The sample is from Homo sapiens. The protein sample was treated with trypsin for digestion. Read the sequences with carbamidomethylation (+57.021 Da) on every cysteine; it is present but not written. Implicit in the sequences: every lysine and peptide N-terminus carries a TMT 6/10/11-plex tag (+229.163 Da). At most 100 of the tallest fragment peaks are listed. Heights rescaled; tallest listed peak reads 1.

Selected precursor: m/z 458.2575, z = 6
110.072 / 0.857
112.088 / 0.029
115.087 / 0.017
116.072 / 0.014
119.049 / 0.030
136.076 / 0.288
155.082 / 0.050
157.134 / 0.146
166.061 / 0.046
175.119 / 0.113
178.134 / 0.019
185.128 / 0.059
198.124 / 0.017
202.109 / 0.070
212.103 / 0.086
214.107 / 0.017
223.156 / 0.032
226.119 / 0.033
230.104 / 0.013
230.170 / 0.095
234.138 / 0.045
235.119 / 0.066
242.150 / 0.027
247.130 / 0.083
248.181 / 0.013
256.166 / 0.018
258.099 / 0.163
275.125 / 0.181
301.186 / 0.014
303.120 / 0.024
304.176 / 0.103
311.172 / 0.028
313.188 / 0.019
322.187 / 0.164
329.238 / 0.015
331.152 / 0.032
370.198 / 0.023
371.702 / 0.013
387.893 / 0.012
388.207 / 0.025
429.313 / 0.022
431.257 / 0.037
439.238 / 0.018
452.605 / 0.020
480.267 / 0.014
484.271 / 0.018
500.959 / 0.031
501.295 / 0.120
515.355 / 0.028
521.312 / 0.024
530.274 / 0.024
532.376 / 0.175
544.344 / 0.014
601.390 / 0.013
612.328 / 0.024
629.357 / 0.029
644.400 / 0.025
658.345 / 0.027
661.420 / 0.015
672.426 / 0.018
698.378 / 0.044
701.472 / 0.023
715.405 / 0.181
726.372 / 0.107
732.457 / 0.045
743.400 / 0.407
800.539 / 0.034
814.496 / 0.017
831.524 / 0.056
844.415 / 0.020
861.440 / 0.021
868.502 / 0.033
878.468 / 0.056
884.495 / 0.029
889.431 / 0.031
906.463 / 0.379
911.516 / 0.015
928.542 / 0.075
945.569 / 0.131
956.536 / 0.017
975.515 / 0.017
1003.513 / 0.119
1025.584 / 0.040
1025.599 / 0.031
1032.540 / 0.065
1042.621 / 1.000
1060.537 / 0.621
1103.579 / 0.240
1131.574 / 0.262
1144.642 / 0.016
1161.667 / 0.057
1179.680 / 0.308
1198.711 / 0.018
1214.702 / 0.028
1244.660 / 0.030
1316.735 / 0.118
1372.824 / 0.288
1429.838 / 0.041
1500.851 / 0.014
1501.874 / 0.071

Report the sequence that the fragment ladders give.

The precursor is at m/z 458.2575, its charge is 6+, and its neutral mass is 2743.501 Da.

y ladder from the C-terminus, baseline water + proton = 19.018:
y1 175.119: +156.101 = R
y2 532.376: +357.257 = K(+229.16)
y3 661.420: +129.044 = E
y4 732.457: +71.037 = A
y5 831.524: +99.067 = V
y6 945.569: +114.045 = N
y7 1042.621: +97.052 = P
y8 1179.680: +137.059 = H
y9 1316.735: +137.055 = H
y11 1500.851: +184.116 = tentatively A + L/I, order unknown
Mass difference, last y ion to MH+: 1243.66 = a stretch of undetermined residues

b fragments, read from the N-terminus, starting with one proton (1.007):
b2 501.295: +500.288 = tentatively D + R, after taking off the terminal +229.16, order unknown
b3 629.357: +128.062 = Q
b4 743.400: +114.043 = N
b5 906.463: +163.063 = Y
b6 1003.513: +97.050 = P
b7 1060.537: +57.024 = G
b8 1131.574: +71.037 = A
b9 1244.660: +113.086 = L/I

Combined: [gap 500.288]QNYPGAL[gap 184.116]HHPNVAEKR. These steps give only the mass of each gap. Each L may be isoleucine.

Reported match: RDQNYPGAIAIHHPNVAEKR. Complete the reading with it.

(+229.16)-RD weighs 500.291, for the gap of 500.288.
AI weighs 184.121, for the gap of 184.116.
Total: 2743.504 Da calculated, 2743.501 Da from the precursor.

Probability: 99%
Peak labels: [(1042.621, "y7"), (110.072, "immonium H"), (1060.537, "b7"), (743.400, "b4"), (906.463, "b5"), (1179.680, "y8"), (136.076, "immonium Y"), (1131.574, "b8"), (1103.579, "a8"), (715.405, "a4"), (275.125, "int(HH)"), (532.376, "y2"), (322.187, "int(AIH)"), (157.134, "int(AI-CO)"), (945.569, "y6"), (501.295, "b2"), (1003.513, "b6"), (1316.735, "y9"), (175.119, "y1"), (726.372, "b4-NH3"), (230.170, "intact tag"), (212.103, "int(PN)"), (247.130, "int(HH-CO)"), (928.542, "y6-NH3"), (235.119, "int(HP)"), (1032.540, "a7"), (185.128, "int(AI)"), (1161.667, "y8-H2O"), (831.524, "y5"), (878.468, "a5"), (155.082, "int(PG)"), (732.457, "y4"), (226.119, "int(PGA)"), (500.959, "y11^3+"), (889.431, "b5-NH3"), (1025.599, "y7-NH3"), (1244.660, "b9"), (112.088, "immonium R-NH3"), (629.357, "b3"), (311.172, "int(PNV)"), (515.355, "y2-NH3"), (658.345, "b10^2+"), (242.150, "b2-H2O^2+"), (388.207, "int(IHH)"), (612.328, "b3-NH3"), (313.188, "int(GAIA)"), (484.271, "b2-NH3"), (256.166, "int(AIA)"), (975.515, "a6"), (814.496, "y5-NH3"), (911.516, "y15-NH3^2+"), (661.420, "y3"), (1500.851, "y11")]